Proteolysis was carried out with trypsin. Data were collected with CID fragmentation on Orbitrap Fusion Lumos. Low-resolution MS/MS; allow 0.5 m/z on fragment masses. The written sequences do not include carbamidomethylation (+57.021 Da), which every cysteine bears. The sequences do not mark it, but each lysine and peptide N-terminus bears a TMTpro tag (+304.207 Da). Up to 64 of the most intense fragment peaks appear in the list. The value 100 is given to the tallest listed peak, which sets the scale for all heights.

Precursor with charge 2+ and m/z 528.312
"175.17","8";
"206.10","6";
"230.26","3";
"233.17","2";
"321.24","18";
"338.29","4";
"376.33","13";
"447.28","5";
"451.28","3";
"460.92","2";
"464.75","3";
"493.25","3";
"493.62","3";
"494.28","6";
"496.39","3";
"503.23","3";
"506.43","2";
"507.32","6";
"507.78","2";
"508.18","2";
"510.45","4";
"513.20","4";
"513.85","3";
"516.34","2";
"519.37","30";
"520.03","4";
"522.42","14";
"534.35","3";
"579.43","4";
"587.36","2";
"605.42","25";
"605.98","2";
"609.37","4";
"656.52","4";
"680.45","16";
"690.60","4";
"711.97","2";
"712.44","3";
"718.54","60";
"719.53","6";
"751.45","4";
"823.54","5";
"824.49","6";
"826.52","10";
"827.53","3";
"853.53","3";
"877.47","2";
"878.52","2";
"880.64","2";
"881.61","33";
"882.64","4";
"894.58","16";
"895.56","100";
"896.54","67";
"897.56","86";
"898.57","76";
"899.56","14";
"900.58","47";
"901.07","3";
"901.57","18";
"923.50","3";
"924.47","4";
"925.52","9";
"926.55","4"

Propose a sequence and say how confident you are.
AASAIYR [0.99]

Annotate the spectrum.
b5 718.54
b6 881.61
p-H2O 2+ 519.37
b4 605.42
y2-NH3 321.24
y6 680.45
y4 522.42
b1 376.33
y1 175.17
b5 13C 719.53
b2 447.28
b6 13C 882.64
y2 338.29
y5 609.37
b3 534.35
y3 451.28
a3 506.43
b3-H2O 516.34
b4-H2O 587.36